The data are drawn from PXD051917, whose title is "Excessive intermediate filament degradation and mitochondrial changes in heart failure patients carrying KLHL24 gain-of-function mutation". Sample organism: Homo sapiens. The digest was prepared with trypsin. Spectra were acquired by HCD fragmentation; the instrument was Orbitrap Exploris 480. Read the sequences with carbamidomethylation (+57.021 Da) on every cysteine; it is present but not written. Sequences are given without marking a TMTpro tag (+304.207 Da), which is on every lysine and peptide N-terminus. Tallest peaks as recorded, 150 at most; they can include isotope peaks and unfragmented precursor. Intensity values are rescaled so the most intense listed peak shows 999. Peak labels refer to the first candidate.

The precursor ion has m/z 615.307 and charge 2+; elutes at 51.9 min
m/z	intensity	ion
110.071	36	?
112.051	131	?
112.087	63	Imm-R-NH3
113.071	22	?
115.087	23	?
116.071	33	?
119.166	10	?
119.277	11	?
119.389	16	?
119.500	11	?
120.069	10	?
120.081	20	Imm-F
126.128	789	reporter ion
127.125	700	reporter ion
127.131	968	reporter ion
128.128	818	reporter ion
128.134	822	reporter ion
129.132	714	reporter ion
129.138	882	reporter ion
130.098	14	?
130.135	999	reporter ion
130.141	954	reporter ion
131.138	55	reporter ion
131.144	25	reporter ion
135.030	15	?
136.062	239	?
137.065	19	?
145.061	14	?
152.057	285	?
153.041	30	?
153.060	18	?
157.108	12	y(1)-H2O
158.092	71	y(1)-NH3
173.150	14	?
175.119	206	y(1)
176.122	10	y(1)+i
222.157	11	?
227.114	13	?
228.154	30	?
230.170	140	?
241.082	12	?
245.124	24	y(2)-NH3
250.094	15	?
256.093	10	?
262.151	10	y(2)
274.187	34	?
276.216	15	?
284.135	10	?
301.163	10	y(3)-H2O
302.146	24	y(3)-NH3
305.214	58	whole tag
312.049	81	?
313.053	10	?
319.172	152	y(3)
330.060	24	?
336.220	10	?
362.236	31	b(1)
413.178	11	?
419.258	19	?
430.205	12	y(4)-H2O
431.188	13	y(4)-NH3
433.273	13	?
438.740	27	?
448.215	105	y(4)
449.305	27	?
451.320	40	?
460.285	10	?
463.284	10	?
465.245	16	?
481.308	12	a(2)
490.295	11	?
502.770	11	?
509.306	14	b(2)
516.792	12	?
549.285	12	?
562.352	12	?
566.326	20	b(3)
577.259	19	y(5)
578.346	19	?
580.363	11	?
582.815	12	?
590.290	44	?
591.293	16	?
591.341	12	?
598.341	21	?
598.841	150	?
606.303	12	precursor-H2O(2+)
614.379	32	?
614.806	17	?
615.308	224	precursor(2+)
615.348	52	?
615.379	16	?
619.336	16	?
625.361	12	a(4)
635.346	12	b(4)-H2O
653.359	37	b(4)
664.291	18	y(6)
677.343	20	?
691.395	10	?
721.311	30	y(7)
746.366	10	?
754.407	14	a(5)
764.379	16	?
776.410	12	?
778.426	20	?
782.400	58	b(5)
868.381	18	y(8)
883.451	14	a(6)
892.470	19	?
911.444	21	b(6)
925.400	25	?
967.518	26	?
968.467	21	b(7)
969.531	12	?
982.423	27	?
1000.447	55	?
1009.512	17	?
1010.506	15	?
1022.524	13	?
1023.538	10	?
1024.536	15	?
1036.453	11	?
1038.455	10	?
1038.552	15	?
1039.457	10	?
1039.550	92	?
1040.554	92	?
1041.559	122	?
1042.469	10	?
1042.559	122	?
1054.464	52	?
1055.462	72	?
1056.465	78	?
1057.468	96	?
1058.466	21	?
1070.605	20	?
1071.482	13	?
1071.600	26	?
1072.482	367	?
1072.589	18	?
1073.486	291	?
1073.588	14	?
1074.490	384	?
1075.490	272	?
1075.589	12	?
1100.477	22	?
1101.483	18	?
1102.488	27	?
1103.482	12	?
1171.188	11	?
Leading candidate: GFGSEEGSR 99%
Formula: C45[13C]7H81N13[15N]2O19
Matched intensity: 66%
Cleavages seen: 8 of 8
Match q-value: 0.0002
Protein: RNA-binding protein 8A (RBM8A, Q9Y5S9)
Location: 39-47
Organism: Homo sapiens
Neutral mass: 1228.599 Da
Order taken from the database: none